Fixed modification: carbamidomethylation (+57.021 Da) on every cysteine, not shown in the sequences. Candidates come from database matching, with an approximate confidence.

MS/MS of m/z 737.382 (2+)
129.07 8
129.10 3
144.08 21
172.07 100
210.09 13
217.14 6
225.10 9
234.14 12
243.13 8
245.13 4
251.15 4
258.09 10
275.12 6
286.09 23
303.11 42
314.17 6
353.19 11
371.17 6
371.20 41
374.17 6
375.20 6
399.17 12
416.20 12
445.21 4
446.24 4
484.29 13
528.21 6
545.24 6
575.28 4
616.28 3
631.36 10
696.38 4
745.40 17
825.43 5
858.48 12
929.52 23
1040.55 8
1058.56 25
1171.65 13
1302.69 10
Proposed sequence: (carb)-QMLEALNFLHSK
Assignment confidence: 99%
Modifications: carbamylation on the N-terminus; Calculated monoisotopic mass: 1472.7446 Da; Backbone bonds with an ion: 10 of 11; From protein: Serine/threonine-protein kinase 10 (STK10, O94804); Protein's organism: Homo sapiens
Marked peaks: b1 = 172.07 | b2 = 303.11 | y3 = 371.20 | y9 = 1058.56 | y8 = 929.52 | b2-NH3 = 286.09 | a1 = 144.08 | y6 = 745.40 | y10 = 1171.65 | y4 = 484.29 | b3-NH3 = 399.17 | y7 = 858.48 | b3 = 416.20 | y2 = 234.14 | y3-H2O = 353.19 | y5 = 631.36 | y11 = 1302.69 | int(HS) = 225.10 | y9-H2O = 1040.55 | int(LE) = 243.13 | a2 = 275.12 | b4 = 545.24 | int(ML-CO) = 217.14 | int(LNF) = 375.20 | int(LEA) = 314.17 | int(MLE) = 374.17 | b4-NH3 = 528.21 | int(LH) = 251.15 | int(ML) = 245.13 | int(ALNF) = 446.24 | int(MLEA) = 445.21 | y1-H2O = 129.10 | b5 = 616.28

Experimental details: Sampled organism(s): Homo sapiens. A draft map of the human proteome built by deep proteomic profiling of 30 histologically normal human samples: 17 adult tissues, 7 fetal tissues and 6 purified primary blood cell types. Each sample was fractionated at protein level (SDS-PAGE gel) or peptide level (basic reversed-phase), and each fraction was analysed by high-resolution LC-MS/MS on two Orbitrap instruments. Conditions of this sample: clinical group: histologically normal; time: adult; material: CD4+ T cells; extract: basic reversed-phase peptide fractionation; method: basic reversed-phase fractionation, LTQ Orbitrap Elite; fraction: 02. Proteins were cut into peptides with trypsin. Fragmentation was done with HCD.